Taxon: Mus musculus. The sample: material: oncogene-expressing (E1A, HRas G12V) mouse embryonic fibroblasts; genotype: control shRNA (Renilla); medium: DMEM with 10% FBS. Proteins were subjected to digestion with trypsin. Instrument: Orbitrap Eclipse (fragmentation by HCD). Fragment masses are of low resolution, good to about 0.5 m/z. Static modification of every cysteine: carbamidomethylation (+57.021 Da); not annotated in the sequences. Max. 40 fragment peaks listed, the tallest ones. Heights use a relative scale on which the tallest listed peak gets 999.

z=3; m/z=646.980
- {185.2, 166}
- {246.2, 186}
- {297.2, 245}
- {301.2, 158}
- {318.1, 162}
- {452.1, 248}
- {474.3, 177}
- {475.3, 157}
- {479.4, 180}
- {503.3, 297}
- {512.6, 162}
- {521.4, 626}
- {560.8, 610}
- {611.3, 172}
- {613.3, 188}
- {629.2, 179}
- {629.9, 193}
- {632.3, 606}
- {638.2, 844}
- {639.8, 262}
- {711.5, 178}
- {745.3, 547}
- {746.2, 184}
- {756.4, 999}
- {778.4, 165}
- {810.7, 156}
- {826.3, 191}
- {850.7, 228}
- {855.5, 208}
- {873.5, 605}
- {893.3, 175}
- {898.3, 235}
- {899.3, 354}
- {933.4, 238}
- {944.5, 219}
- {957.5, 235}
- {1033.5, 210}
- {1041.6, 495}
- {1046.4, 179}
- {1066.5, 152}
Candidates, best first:
1) AAPPQESGCPAQLEEQVK (confidence 99%)
Monoisotopic mass: 1937.9153 Da; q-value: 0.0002; Protein match: Probable ATP-dependent RNA helicase DDX20 (Ddx20, Q9JJY4); Taxon: Mus musculus; Measured neutral mass: 1937.918 Da; Order not shown by the fragments: P4-S7, G8-C9, E15-Q16, V17-K18
Peaks accounted for:
246.2,y(2)
503.3,y(4)
521.4,y(9)²⁺
629.9,y(11)²⁺
632.3,y(5)
745.3,y(6)
746.2,y(6)+i
850.7,y(15)²⁺
855.5,y(7)-H2O
873.5,y(7)
898.3,b(9)
899.3,y(16)²⁺
944.5,y(8)
1041.6,y(9)
1066.5,b(11)